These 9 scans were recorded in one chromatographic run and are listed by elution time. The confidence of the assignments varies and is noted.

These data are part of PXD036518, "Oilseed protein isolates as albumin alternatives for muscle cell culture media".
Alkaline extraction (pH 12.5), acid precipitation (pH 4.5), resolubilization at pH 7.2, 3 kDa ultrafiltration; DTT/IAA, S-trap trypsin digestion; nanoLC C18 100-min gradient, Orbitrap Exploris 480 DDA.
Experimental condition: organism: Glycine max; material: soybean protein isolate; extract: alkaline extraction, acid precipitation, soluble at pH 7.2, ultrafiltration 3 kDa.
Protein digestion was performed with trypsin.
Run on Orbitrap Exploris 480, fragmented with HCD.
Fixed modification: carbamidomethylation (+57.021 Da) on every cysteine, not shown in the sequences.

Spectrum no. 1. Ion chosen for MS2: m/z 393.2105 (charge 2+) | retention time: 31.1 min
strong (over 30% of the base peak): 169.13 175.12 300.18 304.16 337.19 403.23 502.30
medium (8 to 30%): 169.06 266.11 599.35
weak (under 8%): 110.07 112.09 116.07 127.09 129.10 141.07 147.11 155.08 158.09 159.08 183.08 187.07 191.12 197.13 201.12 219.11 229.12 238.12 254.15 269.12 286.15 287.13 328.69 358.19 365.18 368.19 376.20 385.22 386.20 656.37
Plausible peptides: {"EGPVVER": "high, 99%"}
Peak assignments: y3 403.23, y4 502.30, y1 175.12, y2 304.16, internal PV-CO 169.13, y5++ 300.18, b3-H2O 266.11, y5 599.35, b2-H2O 169.06, internal PV 197.13, y6 656.37, internal GP 155.08, internal GP-CO 127.09, b4-H2O 365.18, y2-NH3 287.13, y1-NH3 158.09, a2 159.08, y3-NH3 386.20, internal VE 229.12, y2-H2O 286.15, y6++ 328.69, internal GPV 254.15, internal VE-CO 201.12, y3-H2O 385.22, R-NH3 immonium 112.09, b2 187.07

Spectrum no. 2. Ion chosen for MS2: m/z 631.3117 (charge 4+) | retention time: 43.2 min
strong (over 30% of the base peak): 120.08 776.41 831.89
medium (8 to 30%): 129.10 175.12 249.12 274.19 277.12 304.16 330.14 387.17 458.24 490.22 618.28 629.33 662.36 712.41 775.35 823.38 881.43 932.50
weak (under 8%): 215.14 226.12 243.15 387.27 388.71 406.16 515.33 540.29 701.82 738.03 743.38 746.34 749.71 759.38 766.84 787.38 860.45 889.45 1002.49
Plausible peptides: {"FEEINKVLFGREEGQQQGEER": "high, 99%"}
Peak assignments: F immonium 120.08, y14++ 831.89, a2 249.12, y13++ 775.35, y4 490.22, y1 175.12, y15++ 881.43, b2 277.12, y5 618.28, y2 304.16, y14-NH3++ 823.38, y12++ 701.82, y17++ 1002.49, y13-NH3++ 766.84, b3 406.16, internal NK 243.15, b7 860.45, y6 746.34

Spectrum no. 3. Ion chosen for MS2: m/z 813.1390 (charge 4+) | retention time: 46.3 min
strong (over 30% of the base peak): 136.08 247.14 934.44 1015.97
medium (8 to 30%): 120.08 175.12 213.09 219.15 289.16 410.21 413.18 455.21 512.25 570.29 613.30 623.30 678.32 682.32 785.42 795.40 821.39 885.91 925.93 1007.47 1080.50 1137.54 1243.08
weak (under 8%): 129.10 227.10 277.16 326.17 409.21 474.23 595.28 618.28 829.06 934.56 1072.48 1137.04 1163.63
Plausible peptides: {"VFYLAGNPDIEYPETMQQQQQQKSHGGR": "fairly high, 90%"}
Peak assignments: y16++ 934.44, Y immonium 136.08, y17++ 1015.97, b2 247.14, a2 219.15, y16+++ 623.30, internal PD 213.09, y18++ 1080.50, b3 410.21, F immonium 120.08, y14++ 821.39, y16-NH3++ 925.93, y19++ isotope 1137.54, y3 289.16, y21++ 1243.08, internal PDIE 455.21, y1 175.12, y15++ 885.91, y17-NH3++ 1007.47, internal PE 227.10, internal PDIEY 618.28, internal PDI 326.17, internal YL 277.16, y19++ 1137.04, y21+++ 829.06

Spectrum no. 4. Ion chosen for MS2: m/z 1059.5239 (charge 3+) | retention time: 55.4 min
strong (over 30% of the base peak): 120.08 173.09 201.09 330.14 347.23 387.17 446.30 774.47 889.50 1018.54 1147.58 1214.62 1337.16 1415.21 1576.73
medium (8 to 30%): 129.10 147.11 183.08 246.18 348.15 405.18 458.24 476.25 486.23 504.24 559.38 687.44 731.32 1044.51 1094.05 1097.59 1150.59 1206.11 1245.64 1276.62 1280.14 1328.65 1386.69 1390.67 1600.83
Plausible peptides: {"EAFGVNMQIVRNLQGENEEEDSGAIVTVK": "high, 99%"}
Peak assignments: y24++ 1337.16, F immonium 120.08, b2 201.09, y3 347.23, y26++ 1415.21, y15 1576.73, y4 446.30, b4-H2O 387.17, y8 774.47, y11 1147.58, y10 1018.54, y22++ 1214.62, a2 173.09, y9 889.50, b3-H2O 330.14, y19++ 1044.51, y20++ 1094.05, b4 405.18, y21++ 1150.59, y23++ 1280.14, y13 1390.67, y24-NH3++ 1328.65, y1 147.11, y1-H2O 129.10, a5 476.25, y5 559.38, y7 687.44, b5-H2O 486.23, y22-NH3++ 1206.11, y12 1276.62, b5 504.24, y25++ 1386.69, b2-H2O 183.08, b7-H2O 731.32, y2 246.18, b14 1600.83, b3 348.15, b11 1245.64

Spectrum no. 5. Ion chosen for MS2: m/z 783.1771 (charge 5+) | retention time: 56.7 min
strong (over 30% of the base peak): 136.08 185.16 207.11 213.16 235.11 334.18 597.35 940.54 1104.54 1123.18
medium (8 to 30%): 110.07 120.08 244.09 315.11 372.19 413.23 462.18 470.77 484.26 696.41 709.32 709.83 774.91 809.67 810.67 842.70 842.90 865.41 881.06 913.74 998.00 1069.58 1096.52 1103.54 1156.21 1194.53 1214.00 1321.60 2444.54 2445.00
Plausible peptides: {"AYVIVNDSCYHQLMSHWLNTHAAMEPFVIATHR": "fairly high, 90%"}
Peak assignments: b2 235.11, y8 940.54, b3 334.18, Y immonium 136.08, internal VI-CO 185.16, y5 597.35, internal VI 213.16, y4 484.26, y8++ 470.77, F immonium 120.08, y6 696.41, H immonium 110.07, y3 413.23, y9 1069.58

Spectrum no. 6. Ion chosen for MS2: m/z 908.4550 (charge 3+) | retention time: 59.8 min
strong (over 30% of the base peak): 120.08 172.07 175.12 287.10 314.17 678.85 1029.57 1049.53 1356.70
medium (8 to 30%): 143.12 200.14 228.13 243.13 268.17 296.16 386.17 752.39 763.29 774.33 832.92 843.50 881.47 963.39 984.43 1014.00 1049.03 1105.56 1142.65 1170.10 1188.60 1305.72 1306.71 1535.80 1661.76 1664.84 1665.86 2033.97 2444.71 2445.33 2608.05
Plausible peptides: {"NGDVQLADFVETEYLGEQVEAIKR": "high, 99%"}
Peak assignments: F immonium 120.08, internal EAI 314.17, y9 1029.57, b3 287.10, y18++ isotope 1049.53, b2 172.07, y1 175.12, y18++ 1049.03, y19++ 1105.56, y13 1535.80, y11 isotope 1306.71, y14++ 832.92, internal EAI-H2O 296.16, y11 1305.72, y3-NH3++ 200.14, y14 1664.84, y10 1142.65, b4 386.17, internal VQ 228.13, y7 843.50

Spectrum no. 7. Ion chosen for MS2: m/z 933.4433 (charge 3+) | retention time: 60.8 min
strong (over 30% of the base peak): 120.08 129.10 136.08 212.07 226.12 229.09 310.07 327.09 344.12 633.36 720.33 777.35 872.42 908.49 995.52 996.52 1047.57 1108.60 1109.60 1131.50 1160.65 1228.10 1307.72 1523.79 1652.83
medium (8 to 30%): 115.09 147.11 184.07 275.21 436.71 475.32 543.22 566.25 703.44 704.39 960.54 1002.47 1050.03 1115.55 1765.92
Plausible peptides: {"NNDPQMADFIESEFLSEQVESIKK": "high, 99%"}
Peak assignments: b2 229.09, F immonium 120.08, y9 1047.57, y21++ 1228.10, b3 344.12, internal PQ 226.12, b2-NH3 212.07, y14 1652.83, y10 1160.65, y11 1307.72, y1-H2O 129.10, y13 1523.79, b3-NH3 327.09, internal PQMAD 543.22, y19++ 1115.55, y4 475.32, y18++ 1050.03, y1 147.11, y2 275.21, y15 1765.92, y8 960.54, y6 703.44

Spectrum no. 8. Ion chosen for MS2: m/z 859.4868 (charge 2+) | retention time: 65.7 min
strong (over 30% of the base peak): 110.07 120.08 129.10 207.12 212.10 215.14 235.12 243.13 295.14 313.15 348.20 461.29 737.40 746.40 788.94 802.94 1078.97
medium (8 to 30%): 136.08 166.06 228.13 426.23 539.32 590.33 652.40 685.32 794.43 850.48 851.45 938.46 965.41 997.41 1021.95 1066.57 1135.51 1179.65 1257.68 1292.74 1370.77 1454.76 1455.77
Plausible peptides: {"HLPLILGSPRLWCR": "low, 55%"}
Peak assignments: H immonium 110.07, b3 348.20, b4 461.29, y11 1370.77, y10 1257.68, prec-H2O++ 850.48

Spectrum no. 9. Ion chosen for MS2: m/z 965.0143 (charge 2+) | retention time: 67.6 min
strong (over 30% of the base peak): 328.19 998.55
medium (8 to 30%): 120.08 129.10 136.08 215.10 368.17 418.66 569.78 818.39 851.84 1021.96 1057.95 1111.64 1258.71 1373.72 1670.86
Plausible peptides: {"IVDVEDFLPAEAAIDAIK": "fairly high, 90%"}
Peak assignments: y10 998.55, b3 328.19, internal VD 215.10, y11 1111.64, y13 1373.72, y12 1258.71, y1-H2O 129.10, F immonium 120.08, b7 818.39